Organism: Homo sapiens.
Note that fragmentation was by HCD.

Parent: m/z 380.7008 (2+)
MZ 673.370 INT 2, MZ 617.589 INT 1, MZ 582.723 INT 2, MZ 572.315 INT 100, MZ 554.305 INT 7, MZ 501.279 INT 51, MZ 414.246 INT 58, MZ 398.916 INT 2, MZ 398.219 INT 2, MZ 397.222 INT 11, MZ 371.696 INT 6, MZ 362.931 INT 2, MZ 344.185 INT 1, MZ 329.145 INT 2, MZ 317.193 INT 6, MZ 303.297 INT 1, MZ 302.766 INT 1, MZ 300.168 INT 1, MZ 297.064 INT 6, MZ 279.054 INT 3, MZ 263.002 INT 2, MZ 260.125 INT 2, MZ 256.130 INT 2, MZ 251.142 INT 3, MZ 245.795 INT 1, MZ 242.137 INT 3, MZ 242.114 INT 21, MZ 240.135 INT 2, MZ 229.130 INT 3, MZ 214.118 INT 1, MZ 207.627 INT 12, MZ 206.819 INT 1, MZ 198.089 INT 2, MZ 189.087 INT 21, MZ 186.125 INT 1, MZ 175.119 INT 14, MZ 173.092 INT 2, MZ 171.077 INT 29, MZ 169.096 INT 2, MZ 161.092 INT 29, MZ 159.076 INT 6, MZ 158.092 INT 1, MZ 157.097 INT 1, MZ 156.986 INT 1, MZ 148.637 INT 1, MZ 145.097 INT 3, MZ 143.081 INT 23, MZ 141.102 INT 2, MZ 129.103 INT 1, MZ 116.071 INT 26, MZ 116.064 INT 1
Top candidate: STASPAAR
How sure: 99%
Modified residues: none | Error: -0.6 ppm | Matched intensity: 87% | Bonds covered: 6 of 7 | From protein: Interferon-related developmental regulator 2 (IFRD2, Q12894) | Location: 173-180 | Taxon: Homo sapiens | Observed mass: 759.387 Da
Assigned peaks:
572.315: y6
414.246: y4
501.279: y5
161.092: a2
171.077: b2-H2O
143.081: internal-AA
189.087: b2
242.114: b3-H2O
175.119: y1
207.627: y4++
397.222: y4-NH3
554.305: y6-H2O
317.193: y3
371.696: prec-H2O++
159.076: internal-AS
242.137: y5-H2O++
145.097: internal-TA-CO
229.130: y2-NH3
251.142: y5++
169.096: internal-PA
240.135: internal-PAA
173.092: internal-TA
260.125: b3
673.370: y7
256.130: internal-ASP
329.145: b4-H2O
141.102: internal-PA-CO
300.168: y3-NH3
158.092: y1-NH3